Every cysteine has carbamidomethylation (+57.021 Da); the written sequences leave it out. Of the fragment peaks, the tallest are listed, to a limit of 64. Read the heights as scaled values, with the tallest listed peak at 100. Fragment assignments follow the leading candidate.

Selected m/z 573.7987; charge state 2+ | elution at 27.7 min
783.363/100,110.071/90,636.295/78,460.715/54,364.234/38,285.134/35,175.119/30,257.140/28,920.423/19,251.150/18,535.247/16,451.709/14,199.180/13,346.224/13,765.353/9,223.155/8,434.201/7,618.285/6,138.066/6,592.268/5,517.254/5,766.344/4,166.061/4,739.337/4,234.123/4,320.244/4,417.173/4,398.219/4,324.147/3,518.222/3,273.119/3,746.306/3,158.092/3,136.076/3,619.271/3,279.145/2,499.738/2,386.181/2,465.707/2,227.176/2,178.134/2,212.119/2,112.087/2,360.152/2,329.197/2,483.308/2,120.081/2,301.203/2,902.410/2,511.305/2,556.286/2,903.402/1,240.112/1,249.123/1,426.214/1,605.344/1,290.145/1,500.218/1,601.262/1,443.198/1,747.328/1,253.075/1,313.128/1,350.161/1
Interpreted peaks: imm. H (110.071) | imm. R-NH3 (112.087) | imm. F (120.081) | y1-NH3 (158.092) | y1 (175.119) | a2 (199.180) | internal LH-CO (223.155) | b2 (227.176) | internal FT (249.123) | internal LH (251.150) | internal HF-CO (257.140) | y2-NH3 (273.119) | internal HF (285.134) | y2 (290.145) | b3-H2O (346.224) | y3-NH3 (360.152) | b3 (364.234) | internal HFT (386.181) | internal LHF (398.219) | y4-NH3 (417.173) | y4 (434.201) | y8-H2O++ (451.709) | y8++ (460.715) | a4 (483.308) | b4 (511.305) | y9++ (517.254) | y5-NH3 (518.222) | y5 (535.247) | y6-H2O (618.285) | y6-NH3 (619.271) | y6 (636.295) | y7-H2O (765.353) | y7 (783.363) | y8-H2O (902.410) | y8-NH3 (903.402) | y8 (920.423)
Likeliest peptide: LLHFTTGSDR - 99%
Molecular formula: C50H79N15O16 | Precursor error: -0.1 ppm | Explained intensity: 90% | Cleavages seen: 8 of 9 | Residues whose order the peaks leave open: G7-S8

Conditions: How were the ions fragmented? By HCD. Origin: chemical peptide synthesis.